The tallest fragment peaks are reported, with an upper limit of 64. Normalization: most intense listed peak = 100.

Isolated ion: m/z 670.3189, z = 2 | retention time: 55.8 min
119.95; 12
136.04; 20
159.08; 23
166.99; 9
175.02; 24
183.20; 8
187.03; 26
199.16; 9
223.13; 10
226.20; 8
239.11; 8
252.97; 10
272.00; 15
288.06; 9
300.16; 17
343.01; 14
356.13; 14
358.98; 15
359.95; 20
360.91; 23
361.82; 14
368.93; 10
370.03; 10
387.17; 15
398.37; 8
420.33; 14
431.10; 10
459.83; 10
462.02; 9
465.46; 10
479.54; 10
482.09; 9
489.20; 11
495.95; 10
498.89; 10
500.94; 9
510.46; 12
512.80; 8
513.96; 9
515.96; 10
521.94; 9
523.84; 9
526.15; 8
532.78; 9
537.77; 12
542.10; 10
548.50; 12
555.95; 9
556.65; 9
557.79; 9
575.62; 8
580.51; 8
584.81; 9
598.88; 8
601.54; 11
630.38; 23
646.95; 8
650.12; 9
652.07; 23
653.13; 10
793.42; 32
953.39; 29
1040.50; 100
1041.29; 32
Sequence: DAISC(cam)YNEVLR (99%)
Monoisotopic mass: 1338.6238 Da
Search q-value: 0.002
Neutral mass: 1338.623 Da
Specificity: one end was not made by the enzyme
Residues the ladder does not order: D1-A2, S4-C5, N7-V9
Peak labels: 136.04 (Imm-Y); 159.08 (a2); 175.02 (y1); 187.03 (b2); 288.06 (y2); 300.16 (b3); 387.17 (b4 or y3); 630.38 (y5); 793.42 (y6); 953.39 (y7 or b8); 1040.50 (y8)

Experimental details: Source organism: Arabidopsis thaliana. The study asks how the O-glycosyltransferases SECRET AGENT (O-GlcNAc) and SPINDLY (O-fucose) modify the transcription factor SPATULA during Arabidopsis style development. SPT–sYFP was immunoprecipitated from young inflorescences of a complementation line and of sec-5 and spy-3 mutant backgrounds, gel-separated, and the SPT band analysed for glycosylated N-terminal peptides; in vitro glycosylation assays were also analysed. Sample details: material: inflorescence. Enzyme: trypsin. Instrument: Orbitrap Fusion; fragmentation: HCD. Fragments were measured at unit resolution, so match them within 0.5 m/z.